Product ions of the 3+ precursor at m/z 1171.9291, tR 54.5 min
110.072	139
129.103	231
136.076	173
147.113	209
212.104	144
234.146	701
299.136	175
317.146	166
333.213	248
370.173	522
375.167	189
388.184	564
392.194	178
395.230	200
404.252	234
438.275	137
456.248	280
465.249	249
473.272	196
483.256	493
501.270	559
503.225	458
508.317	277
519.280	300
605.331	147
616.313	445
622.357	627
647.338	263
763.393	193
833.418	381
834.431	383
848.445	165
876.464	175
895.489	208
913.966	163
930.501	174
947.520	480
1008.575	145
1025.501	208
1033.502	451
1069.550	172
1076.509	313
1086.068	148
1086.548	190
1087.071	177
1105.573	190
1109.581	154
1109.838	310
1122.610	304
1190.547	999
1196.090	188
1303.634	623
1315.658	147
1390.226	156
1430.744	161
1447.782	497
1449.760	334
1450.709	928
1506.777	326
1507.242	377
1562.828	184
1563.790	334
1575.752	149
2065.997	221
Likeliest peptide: SSAAALPSPILNPDIPYNQLFINNEWQDAVSK with an M+1 precursor
ID confidence: 90%
Elemental formula: C159H242N40O50 | Calculated mass: 3511.7623 Da | Bond coverage: 19 of 31 | From protein: Aldehyde dehydrogenase X, mitochondrial (ALDH1B1, P30837) | Protein positions: 20-51 | Protein's organism: Homo sapiens | Neutral mass: 3512.765 Da (M+1 peak)
Peaks accounted for:
129.103	y1-H2O
136.076	imm Y
147.113	y1
212.104	internal NP
234.146	y2
299.136	b4-H2O
317.146	b4
333.213	y3
370.173	b5-H2O
375.167	internal PYN
388.184	b5
395.230	internal LPSP
404.252	y4
438.275	internal PILN
473.272	a6
483.256	b6-H2O
501.270	b6
503.225	internal PYNQ
508.317	internal PSPIL
519.280	y5
616.313	internal PYNQL
622.357	internal PSPILN
647.338	y6
833.418	y7
895.489	b10
1008.575	b11
1033.502	y17++
1076.509	y9
1122.610	b12
1190.547	y10
1196.090	y20++
1303.634	y11
1430.744	b15-NH3
1447.782	b15
1450.709	y12
1506.777	y26++
1563.790	y13
2065.997	y17

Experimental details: Sampled organism(s): Homo sapiens. Fragmentation used: HCD.